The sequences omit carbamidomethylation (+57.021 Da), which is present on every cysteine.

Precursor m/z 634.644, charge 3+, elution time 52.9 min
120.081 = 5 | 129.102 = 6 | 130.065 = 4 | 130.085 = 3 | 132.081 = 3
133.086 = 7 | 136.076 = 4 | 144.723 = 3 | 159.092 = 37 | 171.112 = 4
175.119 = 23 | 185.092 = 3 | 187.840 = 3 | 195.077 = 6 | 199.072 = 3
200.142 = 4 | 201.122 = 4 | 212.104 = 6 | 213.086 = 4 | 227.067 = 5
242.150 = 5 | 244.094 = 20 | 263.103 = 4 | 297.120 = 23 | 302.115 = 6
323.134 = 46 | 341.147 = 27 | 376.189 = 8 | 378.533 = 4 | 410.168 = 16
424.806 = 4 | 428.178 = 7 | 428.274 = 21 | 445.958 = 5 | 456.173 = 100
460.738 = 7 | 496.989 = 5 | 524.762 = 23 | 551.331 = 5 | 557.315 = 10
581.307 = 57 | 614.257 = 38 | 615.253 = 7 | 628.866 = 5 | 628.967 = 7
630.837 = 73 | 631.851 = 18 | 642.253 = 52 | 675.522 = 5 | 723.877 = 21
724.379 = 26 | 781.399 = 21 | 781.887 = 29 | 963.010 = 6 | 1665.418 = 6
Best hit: [Gln->pyro-Glu]-QTQDWVLQSFEEPRR (near certain)
PTMs: cyclisation to pyroglutamate on the N-terminus
Explained intensity: 76%
Cleavages seen: 10 of 14
Taxon: Homo sapiens
Precursor neutral mass: 1900.910 Da
Order not fixed by the main ion series: Q1-T2, S9-E11, P13-R14
Assignments: 120.081: imm. F; 159.092: imm. W; 175.119: y1; 185.092: a2; 195.077: b2-H2O; 213.086: b2; 242.150: internal LQ; 244.094: internal QD; 302.115: internal DW; 323.134: b3-H2O; 341.147: b3; 428.178: a4; 428.274: y3; 456.173: b4; 460.738: y7++; 524.762: y8++; 557.315: y4; 581.307: y9++; 614.257: a5; 628.967: p-NH3+++; 630.837: y10++; 642.253: b5; 723.877: y11++; 724.379: y11++ M+1; 781.399: y12++

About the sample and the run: The biological material was derived from Homo sapiens. Cleaved with trypsin. The spectra were recorded with HCD fragmentation.